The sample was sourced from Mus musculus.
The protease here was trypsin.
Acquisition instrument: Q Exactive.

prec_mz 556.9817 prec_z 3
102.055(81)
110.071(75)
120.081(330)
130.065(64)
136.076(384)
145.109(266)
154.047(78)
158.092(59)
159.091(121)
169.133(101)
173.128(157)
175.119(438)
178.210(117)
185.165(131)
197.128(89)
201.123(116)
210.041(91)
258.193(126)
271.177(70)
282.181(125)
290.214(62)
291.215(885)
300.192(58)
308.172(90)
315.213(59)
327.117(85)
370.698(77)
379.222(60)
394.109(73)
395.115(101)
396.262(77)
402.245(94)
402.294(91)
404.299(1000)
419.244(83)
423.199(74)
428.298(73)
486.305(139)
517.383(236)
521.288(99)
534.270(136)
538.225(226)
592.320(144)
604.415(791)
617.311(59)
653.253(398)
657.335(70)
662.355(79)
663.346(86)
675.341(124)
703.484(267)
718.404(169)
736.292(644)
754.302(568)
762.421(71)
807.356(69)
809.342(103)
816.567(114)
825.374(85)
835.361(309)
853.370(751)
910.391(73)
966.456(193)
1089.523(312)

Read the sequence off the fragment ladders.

The precursor has m/z 556.9817 and charge 3+, which gives a neutral mass of 1667.923 Da.

Stepping through the y ions from the C-terminus, beginning from water plus a proton (19.018):
y1 291.215: +272.197 = K(+144.10)
y2 404.299: +113.084 = L/I
y3 517.383: +113.084 = L/I
y4 604.415: +87.032 = S
y5 703.484: +99.069 = V
y6 816.567: +113.083 = L/I
Beyond the last y ion, up to the whole peptide (MH+): 852.36 = unidentified residues

b ladder from the N-terminus, baseline proton = 1.007:
b1 308.172: +307.165 = Y with the terminal +144.10
b2 423.199: +115.027 = D
b3 538.225: +115.026 = D
b4 653.253: +115.028 = D
b5 754.302: +101.049 = T
b6 853.370: +99.068 = V
b7 966.456: +113.086 = L/I

The peptide [iTRAQ4plex]-YDDDTVLVSLLK[iTRAQ4plex] is the match, with a theoretical mass of 1667.923 Da. The mass differences alone cannot distinguish L from I.

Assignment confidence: confident
What each peak is:
291.215	y1
404.299	y2
517.383	y3
604.415	y4
703.484	y5
816.567	y6
308.172	b1
423.199	b2
538.225	b3
653.253	b4
754.302	b5
853.370	b6
966.456	b7
736.292	b5-H2O
835.361	b6-H2O
825.374	a6
173.128	int. TV-CO
201.123	int. TV
282.181	int. LVS-H2O
300.192	int. LVS
136.076	immonium Y
145.109	whole tag